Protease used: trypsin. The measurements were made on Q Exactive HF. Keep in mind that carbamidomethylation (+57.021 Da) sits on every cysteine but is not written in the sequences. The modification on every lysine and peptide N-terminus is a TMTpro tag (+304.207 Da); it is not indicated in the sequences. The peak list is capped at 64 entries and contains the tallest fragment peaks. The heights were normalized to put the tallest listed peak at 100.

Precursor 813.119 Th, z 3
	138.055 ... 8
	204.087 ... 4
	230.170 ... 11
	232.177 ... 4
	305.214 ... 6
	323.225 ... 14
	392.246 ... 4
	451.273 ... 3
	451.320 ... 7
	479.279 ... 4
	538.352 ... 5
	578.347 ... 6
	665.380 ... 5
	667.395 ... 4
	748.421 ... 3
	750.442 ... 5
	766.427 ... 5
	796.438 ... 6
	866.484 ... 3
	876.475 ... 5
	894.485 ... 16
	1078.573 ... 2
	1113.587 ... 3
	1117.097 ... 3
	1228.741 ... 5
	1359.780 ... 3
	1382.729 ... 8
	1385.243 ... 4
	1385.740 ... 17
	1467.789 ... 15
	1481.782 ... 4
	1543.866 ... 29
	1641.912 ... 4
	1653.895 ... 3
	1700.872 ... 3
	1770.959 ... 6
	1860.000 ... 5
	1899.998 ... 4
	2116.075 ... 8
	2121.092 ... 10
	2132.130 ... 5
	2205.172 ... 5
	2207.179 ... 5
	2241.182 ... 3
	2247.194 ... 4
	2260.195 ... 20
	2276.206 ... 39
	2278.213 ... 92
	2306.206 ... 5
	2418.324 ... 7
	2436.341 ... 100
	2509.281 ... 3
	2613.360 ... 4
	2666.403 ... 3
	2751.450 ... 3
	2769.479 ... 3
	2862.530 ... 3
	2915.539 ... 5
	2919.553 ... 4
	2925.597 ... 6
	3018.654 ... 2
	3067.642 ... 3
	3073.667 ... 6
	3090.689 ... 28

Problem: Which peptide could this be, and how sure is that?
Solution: SSVSTQPSMKEESK
Estimated confidence: confident, 99%
Alternative assignments: none close

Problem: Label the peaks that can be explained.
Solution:
305.214: whole tag
392.246: b1
451.320: y1
479.279: b2
538.352: y2
578.347: b3
665.380: b4
667.395: y3
748.421: b5-H2O
766.427: b5
796.438: y4
876.475: b6-H2O
894.485: b6
1078.573: b8
1228.741: y5
1359.780: y6
1543.866: y8
1641.912: b10
1770.959: b11
1860.000: y11
1899.998: b12